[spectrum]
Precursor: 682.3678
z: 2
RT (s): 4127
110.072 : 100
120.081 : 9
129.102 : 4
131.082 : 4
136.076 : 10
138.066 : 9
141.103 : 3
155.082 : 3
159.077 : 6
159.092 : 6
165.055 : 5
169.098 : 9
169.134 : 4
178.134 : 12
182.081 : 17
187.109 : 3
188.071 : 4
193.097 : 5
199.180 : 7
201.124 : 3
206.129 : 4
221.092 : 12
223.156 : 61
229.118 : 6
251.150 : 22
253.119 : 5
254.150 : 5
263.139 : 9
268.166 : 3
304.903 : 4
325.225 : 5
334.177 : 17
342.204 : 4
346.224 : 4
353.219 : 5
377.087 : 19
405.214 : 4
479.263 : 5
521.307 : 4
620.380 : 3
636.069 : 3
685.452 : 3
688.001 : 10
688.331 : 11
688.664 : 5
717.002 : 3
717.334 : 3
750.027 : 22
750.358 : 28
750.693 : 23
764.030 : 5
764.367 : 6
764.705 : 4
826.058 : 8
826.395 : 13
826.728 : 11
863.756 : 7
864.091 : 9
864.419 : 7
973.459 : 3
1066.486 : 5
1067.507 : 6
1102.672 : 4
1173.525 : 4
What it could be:
#1 GYIAPAVGPVVSAY: 0.90
Formula: C65H98N14O18
Calculated mass: 1362.7184 Da
Matched intensity: 11%
Backbone bonds with an ion: 5 of 13
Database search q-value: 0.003
Source protein: Cuticle protein 16.5 (HERILL_LOCUS4692, A0A7R8UJA8)
Residues: 17-30
Residues the ladder does not order: G1-Y2, P5-S12
What each peak is: 136.076 (imm. Y) | 182.081 (y1) | 193.097 (a2) | 221.092 (b2) | 253.119 (y2) | 334.177 (b3) | 405.214 (b4)

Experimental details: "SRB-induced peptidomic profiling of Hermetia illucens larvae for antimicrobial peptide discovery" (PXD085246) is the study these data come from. Species of origin: Hermetia illucens. Take into account that no protease digestion was applied to these peptides. MS/MS on Q Exactive HF-X, fragmentation by HCD.